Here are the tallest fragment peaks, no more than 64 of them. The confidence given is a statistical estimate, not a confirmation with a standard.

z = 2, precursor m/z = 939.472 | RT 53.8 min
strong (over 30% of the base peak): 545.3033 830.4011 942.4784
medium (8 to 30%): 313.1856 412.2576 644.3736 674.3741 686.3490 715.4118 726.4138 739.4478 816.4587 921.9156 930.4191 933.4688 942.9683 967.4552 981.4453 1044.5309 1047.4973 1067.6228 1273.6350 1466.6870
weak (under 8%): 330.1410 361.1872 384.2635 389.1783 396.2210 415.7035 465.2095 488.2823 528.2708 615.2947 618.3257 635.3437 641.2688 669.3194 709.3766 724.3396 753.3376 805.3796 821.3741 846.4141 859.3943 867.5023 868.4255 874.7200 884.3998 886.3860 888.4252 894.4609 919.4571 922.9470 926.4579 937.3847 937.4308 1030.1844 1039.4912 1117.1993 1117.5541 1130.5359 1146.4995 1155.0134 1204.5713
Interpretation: AQLVSNINAC(+47.98)TAVGDVVR
Assignment confidence: probable
Molecular formula: C76H132N24O29S
Matched intensity: 40%
Bond coverage: 9 of 17
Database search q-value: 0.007
Protein match: T-complex protein 1 subunit eta (CCT7, Q9SF16)
Position in protein: 23-40
Assignments:
488.28 → y4
545.30 → y5
644.37 → y6
715.41 → y7
816.46 → y8
967.46 → y9
1466.69 → y14
313.19 → b3
412.26 → b4
726.41 → b7
528.27 → y5-NH3
894.46 → b9-NH3
1146.50 → b11-NH3
384.26 → a4

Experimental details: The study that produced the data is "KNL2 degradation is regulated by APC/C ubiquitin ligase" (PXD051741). Taxonomy: Arabidopsis thaliana. Sample details: extract: IgG bead affinity purification, in-gel tryptic digest. The enzyme used for digestion was trypsin. Recorded on maXis.